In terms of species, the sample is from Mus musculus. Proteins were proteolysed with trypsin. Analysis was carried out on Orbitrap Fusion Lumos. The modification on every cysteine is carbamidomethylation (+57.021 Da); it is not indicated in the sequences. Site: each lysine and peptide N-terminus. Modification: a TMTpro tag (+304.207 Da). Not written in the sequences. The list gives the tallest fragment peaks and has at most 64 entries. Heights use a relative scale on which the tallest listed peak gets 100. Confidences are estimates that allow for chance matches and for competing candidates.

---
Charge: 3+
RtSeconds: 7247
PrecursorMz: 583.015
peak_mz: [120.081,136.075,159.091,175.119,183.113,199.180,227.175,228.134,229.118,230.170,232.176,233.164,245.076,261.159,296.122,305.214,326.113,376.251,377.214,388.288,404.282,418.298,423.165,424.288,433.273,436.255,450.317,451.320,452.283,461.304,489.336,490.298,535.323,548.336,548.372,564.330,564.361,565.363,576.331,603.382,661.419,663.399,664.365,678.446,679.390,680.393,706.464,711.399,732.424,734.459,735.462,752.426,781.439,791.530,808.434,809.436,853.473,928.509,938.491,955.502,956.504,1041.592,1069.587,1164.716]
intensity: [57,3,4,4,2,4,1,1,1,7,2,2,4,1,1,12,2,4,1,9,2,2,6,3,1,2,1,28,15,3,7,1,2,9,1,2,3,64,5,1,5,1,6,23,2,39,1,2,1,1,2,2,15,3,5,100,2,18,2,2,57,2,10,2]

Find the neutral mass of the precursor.
The m/z less the proton mass (1.00728), all multiplied by 3, is 1746.023 Da.

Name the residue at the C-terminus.
K, lysine.

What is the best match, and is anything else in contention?
FLDEFLLNK
Conf.: 99%

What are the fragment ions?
{"451.320": "y1", "678.446": "y3", "791.530": "y4", "452.283": "b1", "565.363": "b2", "680.393": "b3", "809.436": "b4", "956.504": "b5", "1069.587": "b6", "548.336": "y2-17", "661.419": "y3-17", "938.491": "b5-18", "424.288": "a1", "781.439": "a4", "928.509": "a5", "1041.592": "a6", "199.180": "internal LL-28", "227.175": "internal LL", "228.134": "internal LN", "229.118": "internal LD", "233.164": "internal FL-28", "245.076": "internal DE", "261.159": "internal FL", "120.081": "Imm-F", "305.214": "cleaved tag"}

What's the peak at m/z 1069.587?
Assignment for m/z 1069.587: b6, i.e. the first 6 residues (FLDEFL), charge 1+.

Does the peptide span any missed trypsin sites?
No site was missed.

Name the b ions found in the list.
b1, b2, b3, b4, b5 and b6.

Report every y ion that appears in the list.
y1, y3 and y4.